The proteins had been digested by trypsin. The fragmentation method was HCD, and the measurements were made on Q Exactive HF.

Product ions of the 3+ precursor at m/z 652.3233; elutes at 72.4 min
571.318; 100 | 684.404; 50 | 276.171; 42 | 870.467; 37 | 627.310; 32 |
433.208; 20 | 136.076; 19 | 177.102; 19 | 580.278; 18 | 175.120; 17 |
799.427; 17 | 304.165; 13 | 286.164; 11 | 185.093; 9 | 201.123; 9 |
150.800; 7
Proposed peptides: {"[Carbamidomethyl]-FVEFYGDGLADLPLADR": "70%"}
Annotated peaks: Y immonium = 136.08; y1 = 175.12; a1 = 177.10; a2 = 276.17; y5^2 = 286.16; b2 = 304.17; b3 = 433.21; y5 = 571.32; b4 = 580.28; y6 = 684.40; y7 = 799.43; y8 = 870.47